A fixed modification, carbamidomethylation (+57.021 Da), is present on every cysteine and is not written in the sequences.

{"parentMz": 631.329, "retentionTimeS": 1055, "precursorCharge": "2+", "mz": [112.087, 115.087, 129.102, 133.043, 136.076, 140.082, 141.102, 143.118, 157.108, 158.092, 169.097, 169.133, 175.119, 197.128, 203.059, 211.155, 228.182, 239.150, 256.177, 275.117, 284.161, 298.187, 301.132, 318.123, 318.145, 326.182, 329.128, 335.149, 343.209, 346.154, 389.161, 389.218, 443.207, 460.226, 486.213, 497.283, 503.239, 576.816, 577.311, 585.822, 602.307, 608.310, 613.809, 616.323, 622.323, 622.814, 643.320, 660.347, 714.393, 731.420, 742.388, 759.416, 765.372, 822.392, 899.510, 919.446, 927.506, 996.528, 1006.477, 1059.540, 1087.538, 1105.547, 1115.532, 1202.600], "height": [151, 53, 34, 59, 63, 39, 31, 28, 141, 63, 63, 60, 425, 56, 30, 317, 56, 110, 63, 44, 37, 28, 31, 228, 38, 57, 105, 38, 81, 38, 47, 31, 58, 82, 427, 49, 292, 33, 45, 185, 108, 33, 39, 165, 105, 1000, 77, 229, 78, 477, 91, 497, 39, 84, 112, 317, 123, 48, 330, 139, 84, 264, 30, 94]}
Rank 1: RVSPGYVPACR
How sure: confident
Not ruled out: nothing close
Formula: C54H88N18O15S
Share of listed intensity explained: 82%
Protein: Thyroglobulin (TG, P01266)
Residues the ladder does not order: P8-A9
Interpreted peaks:
112.087 → immonium R-NH3
133.043 → immonium C(cam)
136.076 → immonium Y
141.102 → internal PA-CO
157.108 → y1-H2O
158.092 → y1-NH3
169.097 → internal PA
169.133 → internal VP-CO
175.119 → y1
197.128 → internal VP
228.182 → a2
239.150 → b2-NH3
256.177 → b2
284.161 → internal VSP
318.123 → y2-NH3
318.145 → internal PGY
326.182 → b3-NH3
329.128 → internal PAC
335.149 → y2
343.209 → b3
389.161 → y3-NH3
460.226 → y8++
486.213 → y4-NH3
497.283 → b5
503.239 → y4
602.307 → y5
622.323 → p-H2O++
622.814 → p-NH3++
643.320 → b6-NH3
660.347 → b6
731.420 → a7
742.388 → b7-NH3
759.416 → b7
765.372 → y6
822.392 → y7
899.510 → a9
919.446 → y8
927.506 → b9
1006.477 → y9
1059.540 → a10
1087.538 → b10
1105.547 → y10

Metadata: Sample source (organism): Homo sapiens. The sample: clinical group: histologically normal; time: adult; material: heart; extract: SDS-PAGE gel protein fractionation; method: gel fractionation, LTQ Orbitrap Velos; fraction: 13. Peptides were generated by digestion with trypsin. The peptide ions were fragmented by HCD.